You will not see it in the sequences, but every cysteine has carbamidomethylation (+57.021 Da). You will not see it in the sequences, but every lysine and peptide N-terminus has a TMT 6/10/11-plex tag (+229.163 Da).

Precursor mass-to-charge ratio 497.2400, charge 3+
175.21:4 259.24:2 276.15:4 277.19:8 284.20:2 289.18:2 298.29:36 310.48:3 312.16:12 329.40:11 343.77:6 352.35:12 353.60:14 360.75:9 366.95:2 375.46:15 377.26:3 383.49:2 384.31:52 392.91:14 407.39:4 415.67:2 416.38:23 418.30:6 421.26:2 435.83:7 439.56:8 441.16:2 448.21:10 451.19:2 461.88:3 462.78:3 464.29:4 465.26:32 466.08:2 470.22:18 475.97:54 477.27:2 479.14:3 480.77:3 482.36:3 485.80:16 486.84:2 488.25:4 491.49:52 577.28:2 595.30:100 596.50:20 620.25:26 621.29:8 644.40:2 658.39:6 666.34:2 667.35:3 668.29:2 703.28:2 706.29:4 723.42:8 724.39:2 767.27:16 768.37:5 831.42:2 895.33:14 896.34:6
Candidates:
* FNEM(ox)QPGEHR (99%)
Modifications: oxidation on M4; Elemental formula: C60[13C]4H97N18[15N]O20S; Theoretical neutral mass: 1488.6983 Da; Error: -0.1 ppm; Matched intensity: 45%; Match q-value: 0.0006; Protein's organism: Paratrimastix pyriformis; Neutral mass: 1488.698 Da
Marked peaks: y1 = 175.21, y2 = 312.16, y5 = 595.30, y5^2+ = 298.29, y6 = 723.42, y7^2+ = 435.83, b1 = 377.26, b3 = 620.25, b4 = 767.27, b4^2+ = 384.31, b5 = 895.33, b5^2+ = 448.21, b9^2+ = 658.39, y5-H2O = 577.28, b3 M+1 = 621.29, y6 M+1 = 724.39, b4 M+1 = 768.37, b5 M+1 = 896.34

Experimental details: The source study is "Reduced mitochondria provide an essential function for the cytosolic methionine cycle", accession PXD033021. Organism: Paratrimastix pyriformis. Sample conditions: material: cells; tmt channels: differential centrifugation subcellular fractions (LOPIT). Peptides were produced with trypsin as the protease. Mass spectrometer: Orbitrap Fusion. Fragmentation method: CID. Expect fragment mass errors of up to 0.5 m/z.